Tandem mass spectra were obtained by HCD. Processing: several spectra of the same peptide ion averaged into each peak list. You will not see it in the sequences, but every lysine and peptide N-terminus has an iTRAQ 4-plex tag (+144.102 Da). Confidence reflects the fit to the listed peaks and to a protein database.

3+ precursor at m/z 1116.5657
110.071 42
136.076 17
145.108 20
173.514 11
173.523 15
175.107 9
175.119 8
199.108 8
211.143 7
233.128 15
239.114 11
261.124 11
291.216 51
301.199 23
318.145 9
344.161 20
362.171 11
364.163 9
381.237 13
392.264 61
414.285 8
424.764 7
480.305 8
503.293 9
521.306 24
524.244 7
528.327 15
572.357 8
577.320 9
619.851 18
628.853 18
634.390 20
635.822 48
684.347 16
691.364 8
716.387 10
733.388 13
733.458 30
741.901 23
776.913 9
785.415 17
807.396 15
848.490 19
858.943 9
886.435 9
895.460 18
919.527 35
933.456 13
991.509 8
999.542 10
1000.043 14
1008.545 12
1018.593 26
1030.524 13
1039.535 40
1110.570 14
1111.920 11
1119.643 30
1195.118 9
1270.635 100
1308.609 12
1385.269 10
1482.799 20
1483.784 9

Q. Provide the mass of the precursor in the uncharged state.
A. The value is 3346.675 Da, the product of (m/z − 1.00728) and 3.

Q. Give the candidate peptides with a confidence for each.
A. RFENGFIFDPYTFSPEHTVADVLETK
Est. probability: 99%

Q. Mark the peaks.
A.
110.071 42 imm(H)
136.076 17 imm(Y)
145.108 20 tag ion
173.514 11 ?
173.523 15 ?
175.107 9 ?
175.119 8 ?
199.108 8 ?
211.143 7 ?
233.128 15 internal PY-CO
239.114 11 internal HT
261.124 11 internal PY
291.216 51 y1
301.199 23 ?
318.145 9 ?
344.161 20 internal PYT-H2O
362.171 11 internal PYT
364.163 9 internal PEH
381.237 13 ?
392.264 61 y2
414.285 8 ?
424.764 7 ?
480.305 8 ?
503.293 9 y3-H2O
521.306 24 y3
524.244 7 ?
528.327 15 ?
572.357 8 ?
577.320 9 b3
619.851 18 y10-H2O 2+
628.853 18 y10 2+
634.390 20 y4
635.822 48 b9 2+
684.347 16 b10 2+
691.364 8 b4
716.387 10 ?
733.388 13 y12-NH3 2+
733.458 30 y5
741.901 23 y12 2+
776.913 9 y13-NH3 2+
785.415 17 y13 2+
807.396 15 b12-H2O 2+
848.490 19 y6
858.943 9 y14 2+
886.435 9 ?
895.460 18 b6
919.527 35 y7
933.456 13 b14 2+
991.509 8 b7-NH3
999.542 10 ?
1000.043 14 ?
1008.545 12 b7
1018.593 26 y8
1030.524 13 y17-H2O 2+
1039.535 40 y17 2+
1110.570 14 precursor-H2O 3+
1111.920 11 ?
1119.643 30 y9
1195.118 9 ?
1270.635 100 b9
1308.609 12 ?
1385.269 10 ?
1482.799 20 y12
1483.784 9 y12 13C

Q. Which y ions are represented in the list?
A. y1, y2, y3, y4, y5, y6, y7, y8, y9, y10, y12, y13, y14 and y17.

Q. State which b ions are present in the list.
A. b3, b4, b6, b7, b9, b10 and b14.

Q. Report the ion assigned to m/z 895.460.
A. The peak at m/z 895.460 is assigned to b6, which represents the first 6 residues (RFENGF), charge 1+.